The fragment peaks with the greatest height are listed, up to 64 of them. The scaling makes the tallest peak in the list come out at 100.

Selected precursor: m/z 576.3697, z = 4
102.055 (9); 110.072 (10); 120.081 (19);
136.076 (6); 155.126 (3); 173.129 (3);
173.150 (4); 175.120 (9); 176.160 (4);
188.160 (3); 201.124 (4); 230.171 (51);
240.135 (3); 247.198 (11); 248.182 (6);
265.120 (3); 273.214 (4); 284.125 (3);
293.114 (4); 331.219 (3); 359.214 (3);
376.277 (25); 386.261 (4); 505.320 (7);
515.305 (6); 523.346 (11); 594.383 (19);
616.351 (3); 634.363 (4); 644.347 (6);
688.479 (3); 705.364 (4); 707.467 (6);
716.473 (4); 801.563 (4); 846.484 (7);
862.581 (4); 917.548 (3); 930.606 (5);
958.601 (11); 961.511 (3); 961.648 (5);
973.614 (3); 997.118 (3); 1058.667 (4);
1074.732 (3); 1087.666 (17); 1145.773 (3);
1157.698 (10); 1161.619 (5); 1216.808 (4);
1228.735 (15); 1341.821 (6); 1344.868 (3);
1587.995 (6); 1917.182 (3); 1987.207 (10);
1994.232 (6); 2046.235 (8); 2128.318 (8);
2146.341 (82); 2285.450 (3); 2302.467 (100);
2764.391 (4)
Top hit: [TMT6plex]-EK[TMT6plex]LEQAAIVK[TMT6plex]EK[TMT6plex] - 99%
Mods: a TMT 6/10/11-plex tag on the N-terminus, a TMT 6/10/11-plex tag on K2, a TMT 6/10/11-plex tag on K10 and a TMT 6/10/11-plex tag on K12
Formula: C93[13C]16H188N20[15N]4O28
Precursor error: +2.3 ppm
Bonds covered: 10 of 11
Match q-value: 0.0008
Protein: Peptidyl-prolyl cis-trans isomerase FKBP5 (FKBP5, Q13451)
Neutral mass: 2301.450 Da
Residues the ladder does not order: L3-E4
Interpreted peaks:
102.055 immonium E
230.171 tag ion
331.219 a1
359.214 b1
376.277 y1
505.320 y2
688.479 a2
716.473 b2
801.563 a3
862.581 y3
930.606 a4
958.601 b4
961.648 y4
1074.732 y5
1145.773 y6
1157.698 b6
1216.808 y7
1228.735 b7
1341.821 b8
1344.868 y8
2302.467 p

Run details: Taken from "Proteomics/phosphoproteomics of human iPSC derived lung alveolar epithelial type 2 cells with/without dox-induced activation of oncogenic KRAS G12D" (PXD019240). The sample comes from Homo sapiens. Recorded for this sample: strain: iPSC line with NKX2-1 GFP and SFTPC tdTomato reporters; material: iPSC-derived alveolar epithelial type 2 cells; genotype: doxycycline-inducible KRAS G12D in AAVS1; extract: whole proteome; tmt mix: doxycycline vs vehicle. Digested with trypsin. Instrument = Q Exactive HF-X. Multiply charged fragments may be listed at their singly charged m/z, since the data were charge-deconvoluted.